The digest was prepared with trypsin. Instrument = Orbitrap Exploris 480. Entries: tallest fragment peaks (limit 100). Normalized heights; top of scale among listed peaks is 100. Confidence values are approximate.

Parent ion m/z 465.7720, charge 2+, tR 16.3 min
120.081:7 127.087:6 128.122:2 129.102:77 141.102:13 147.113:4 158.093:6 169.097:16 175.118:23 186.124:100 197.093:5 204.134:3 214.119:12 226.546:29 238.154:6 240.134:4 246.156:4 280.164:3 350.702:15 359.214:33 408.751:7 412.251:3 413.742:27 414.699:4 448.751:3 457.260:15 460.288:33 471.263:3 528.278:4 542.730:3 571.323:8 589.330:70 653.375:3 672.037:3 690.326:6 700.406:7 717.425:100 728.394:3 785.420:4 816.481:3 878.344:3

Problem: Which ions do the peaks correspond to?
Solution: 175.118 [y1 +R] | 246.156 [y2 +A] | 460.288 [y4 +TL] | 589.330 [y5 +E] | 717.425 [y6 +K] | 359.214 [y6++] | 408.751 [y7++ +V] | 214.119 [b2 +NV] | 158.093 [y1-NH3] | 571.323 [y5-H2O] | 700.406 [y6-NH3] | 350.702 [y6-NH3++] | 197.093 [b2-NH3] | 186.124 [a2] | 457.260 [p-NH3++]

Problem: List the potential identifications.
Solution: {"NVKETLAR": "confident"}

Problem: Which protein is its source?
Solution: Methylthioribose-1-phosphate isomerase (mtnA, H9U9M0), residues 91 to 98.